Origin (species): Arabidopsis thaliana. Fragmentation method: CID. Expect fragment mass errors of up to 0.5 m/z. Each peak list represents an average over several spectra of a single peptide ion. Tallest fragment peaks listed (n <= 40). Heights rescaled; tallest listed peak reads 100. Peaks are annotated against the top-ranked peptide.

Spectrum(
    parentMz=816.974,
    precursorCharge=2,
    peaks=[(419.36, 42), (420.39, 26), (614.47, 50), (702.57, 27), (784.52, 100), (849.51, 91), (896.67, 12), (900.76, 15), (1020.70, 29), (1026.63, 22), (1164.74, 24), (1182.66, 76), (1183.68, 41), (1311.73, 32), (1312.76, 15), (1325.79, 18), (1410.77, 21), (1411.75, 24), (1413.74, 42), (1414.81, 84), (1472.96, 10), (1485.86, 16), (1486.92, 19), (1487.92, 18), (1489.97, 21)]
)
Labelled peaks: b1 419.36, y2 614.47, b4-H2O 702.57, y4 784.52, b5 849.51, y6 1026.63, b8-H2O 1164.74, b8 1182.66, b8 iso1 1183.68
Leading candidate: [iTRAQ8plex]-NTSLEGLYK[iTRAQ8plex] - 99%
Mods: an iTRAQ 8-plex tag on the N-terminus and an iTRAQ 8-plex tag on K9; Chemical formula: C59[13C]14H121N17[15N]2O22; Intensity explained: 54%; Residues the ladder does not order: T2-S3, L4-E5, G6-L7